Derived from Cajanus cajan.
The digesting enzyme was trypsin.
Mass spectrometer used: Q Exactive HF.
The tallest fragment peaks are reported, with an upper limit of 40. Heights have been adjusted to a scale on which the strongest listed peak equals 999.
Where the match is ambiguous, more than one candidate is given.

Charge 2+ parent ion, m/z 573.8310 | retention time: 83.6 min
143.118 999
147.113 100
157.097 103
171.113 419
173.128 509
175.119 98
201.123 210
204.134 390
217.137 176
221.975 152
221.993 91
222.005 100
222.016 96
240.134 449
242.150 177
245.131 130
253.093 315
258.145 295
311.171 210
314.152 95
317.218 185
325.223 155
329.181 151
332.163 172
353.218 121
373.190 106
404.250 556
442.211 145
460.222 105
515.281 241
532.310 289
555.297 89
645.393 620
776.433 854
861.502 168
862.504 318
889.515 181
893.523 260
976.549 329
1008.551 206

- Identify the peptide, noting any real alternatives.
  * GLSLMLQSIGK [0.99]

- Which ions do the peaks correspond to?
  [(147.11, "y1"), (204.13, "y2"), (317.22, "y3"), (404.25, "y4"), (532.31, "y5"), (645.39, "y6"), (776.43, "y7"), (889.52, "y8"), (976.55, "y9"), (171.11, "b2"), (258.15, "b3"), (515.28, "y5-NH3"), (240.13, "b3-H2O"), (353.22, "b4-H2O"), (143.12, "a2"), (173.13, "internal LS-CO"), (201.12, "internal LS"), (217.14, "internal LM-CO"), (242.15, "internal LQ"), (245.13, "internal LM"), (311.17, "internal LQS-H2O"), (314.15, "internal SLM-H2O"), (329.18, "internal LQS"), (332.16, "internal SLM"), (373.19, "internal MLQ"), (460.22, "internal MLQS")]